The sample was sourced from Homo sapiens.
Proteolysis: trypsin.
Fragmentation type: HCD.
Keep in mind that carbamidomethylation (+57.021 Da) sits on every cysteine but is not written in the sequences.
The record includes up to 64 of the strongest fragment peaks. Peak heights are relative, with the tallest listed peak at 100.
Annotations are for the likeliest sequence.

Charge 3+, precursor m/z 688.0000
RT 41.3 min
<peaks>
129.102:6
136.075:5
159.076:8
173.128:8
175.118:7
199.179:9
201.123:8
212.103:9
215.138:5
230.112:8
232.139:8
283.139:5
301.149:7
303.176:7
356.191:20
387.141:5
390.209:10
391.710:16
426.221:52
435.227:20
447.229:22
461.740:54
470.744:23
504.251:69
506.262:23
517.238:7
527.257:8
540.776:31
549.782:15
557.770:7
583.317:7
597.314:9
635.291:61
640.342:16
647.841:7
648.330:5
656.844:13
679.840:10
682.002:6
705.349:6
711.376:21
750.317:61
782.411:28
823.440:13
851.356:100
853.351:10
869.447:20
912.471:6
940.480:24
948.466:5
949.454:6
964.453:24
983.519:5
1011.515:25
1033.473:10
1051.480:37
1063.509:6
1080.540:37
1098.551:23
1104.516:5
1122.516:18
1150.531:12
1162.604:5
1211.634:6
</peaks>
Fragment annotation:
159.076,int(AS)
173.128,int(SL-CO)
175.118,y1
201.123,int(SL)
212.103,int(AAS-H2O)
215.138,int(LT)
230.112,int(AAS)
232.139,y2
301.149,int(AASA)
303.176,y3
356.191,b7++
390.209,y4
391.710,b8++
426.221,b9-H2O++
435.227,b9++
447.229,y5
461.740,b10-H2O++
470.744,b10++
504.251,y6
506.262,b11++
517.238,y11-H2O++
527.257,b5
540.776,b12-H2O++
549.782,b12++
597.314,b13-H2O++
635.291,y7
640.342,b6
647.841,b14-H2O++
648.330,b14-NH3++
656.844,b14++
682.002,precursor-H2O+++
705.349,b15-H2O++
711.376,b7
750.317,y8
782.411,b8
851.356,y9
869.447,b9
940.480,b10
964.453,y10
983.519,a11
1011.515,b11
1033.473,y11-H2O
1051.480,y11
1080.540,b12-H2O
1098.551,b12
1104.516,y12-H2O
1122.516,y12
1211.634,b13
Proposed peptide: RPSGELAASAASLTDMGGSAGR
Estimated confidence: high
Mass error: -6.2 ppm; Intensity explained: 90%; Measured neutral mass: 2060.978 Da